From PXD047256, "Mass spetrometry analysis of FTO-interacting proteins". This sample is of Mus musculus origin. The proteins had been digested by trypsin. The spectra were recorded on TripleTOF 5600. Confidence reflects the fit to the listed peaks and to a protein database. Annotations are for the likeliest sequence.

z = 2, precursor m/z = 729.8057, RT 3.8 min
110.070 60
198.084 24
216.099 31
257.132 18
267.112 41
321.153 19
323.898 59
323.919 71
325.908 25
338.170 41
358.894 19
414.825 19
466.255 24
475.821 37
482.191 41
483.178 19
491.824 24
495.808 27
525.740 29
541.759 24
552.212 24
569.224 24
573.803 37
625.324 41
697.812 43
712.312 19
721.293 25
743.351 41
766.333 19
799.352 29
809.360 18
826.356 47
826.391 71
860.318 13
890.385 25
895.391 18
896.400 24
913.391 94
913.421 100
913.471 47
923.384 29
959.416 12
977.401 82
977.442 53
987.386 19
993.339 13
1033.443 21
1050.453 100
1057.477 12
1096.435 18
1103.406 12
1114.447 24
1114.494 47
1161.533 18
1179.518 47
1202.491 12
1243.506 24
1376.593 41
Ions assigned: y5 = 743.351 | y6 = 890.385 | y7 = 977.401 | y8 = 1114.494 | y9 = 1243.506 | b2 = 216.099 | b4 = 482.191 | b5 = 569.224 | y2-NH3 = 321.153 | y7-H2O = 959.416 | y9-CH4SO = 1179.518 | b2-H2O = 198.084 | b5-NH3 = 552.212 | b9-H2O = 1103.406 | parent-NH3++ = 721.293 | Imm-H = 110.070
Matches: {"NTEHSM[Oxidation]NYQYR": "almost certain"}
Modified residues: oxidation on M6 | Formula: C60H87N19O22S | Calculated monoisotopic mass: 1457.5994 Da | Precursor error: -1.7 ppm | Intensity explained: 27% | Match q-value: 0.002 | Observed mass: 1457.597 Da | Residues the ladder does not order: N1-T2, N7-R11